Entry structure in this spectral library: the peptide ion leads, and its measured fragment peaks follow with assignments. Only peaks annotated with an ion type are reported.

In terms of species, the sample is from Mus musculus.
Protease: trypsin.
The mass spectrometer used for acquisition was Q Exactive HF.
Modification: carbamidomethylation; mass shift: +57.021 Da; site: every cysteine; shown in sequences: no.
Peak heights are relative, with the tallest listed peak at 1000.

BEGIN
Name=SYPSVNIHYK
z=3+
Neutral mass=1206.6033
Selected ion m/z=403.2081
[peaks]
860.458 : 164 (y7);
773.429 : 40 (y6);
674.363 : 182 (y5);
479.260 : 125 (y8^2);
447.233 : 121 (y3);
319.843 : 82 (y8^3);
310.175 : 85 (y2);
251.102 : 78 (b2);
223.107 : 1000 (a2);
187.108 : 37 (SV internal);
185.092 : 112 (PS internal);
167.082 : 79 (PS-H2O internal);
159.112 : 29 (SV-CO internal);
157.097 : 47 (PS-CO internal);
147.112 : 136 (y1);
136.076 : 477 (immonium Y);
130.086 : 51 (y1-NH3);
129.102 : 182 (y1-H2O);
110.071 : 184 (immonium H)
END
Match probability: 0.99